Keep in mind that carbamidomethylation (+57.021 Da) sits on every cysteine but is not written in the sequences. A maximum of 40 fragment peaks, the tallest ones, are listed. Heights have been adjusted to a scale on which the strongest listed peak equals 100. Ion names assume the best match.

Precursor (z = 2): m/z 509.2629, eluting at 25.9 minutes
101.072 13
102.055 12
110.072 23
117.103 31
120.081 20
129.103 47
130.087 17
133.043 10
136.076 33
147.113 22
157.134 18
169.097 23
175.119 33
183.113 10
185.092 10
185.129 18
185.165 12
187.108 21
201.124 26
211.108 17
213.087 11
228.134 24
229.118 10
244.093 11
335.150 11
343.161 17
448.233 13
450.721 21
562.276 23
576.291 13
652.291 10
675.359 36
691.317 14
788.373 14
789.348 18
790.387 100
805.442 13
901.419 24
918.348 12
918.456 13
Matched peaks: {"175.119": "y1+", "335.150": "y2+", "448.233": "y3+", "562.276": "y4+", "675.359": "y5+", "790.387": "y6+", "228.134": "b2+", "343.161": "b3+", "901.419": "y7-NH3+", "450.721": "y7-H2O++", "211.108": "b2-NH3+", "201.124": "int(DL-CO)", "229.118": "int(DL)", "244.093": "int(QD)", "101.072": "Q immonium", "133.043": "C(cam) immonium"}
Candidates: {"VQDLNLCR": "firm"}
PTMs: only the fixed ones
Calculated monoisotopic mass: 1016.5073 Da
Backbone bonds with an ion: 6 of 7
From protein: Bifunctional lysine-specific demethylase and histidyl-hydroxylase (LOC116305330, A0A6P8IYR4)
Residues: 98-105
Observed mass: 1016.511 Da

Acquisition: Sample source (organism): Actinia fragacea. The sample: extract: SDT buffer protein extract, trypsin digest. The sample was digested using trypsin. Fragmentation was carried out by HCD, with Q Exactive HF as the instrument.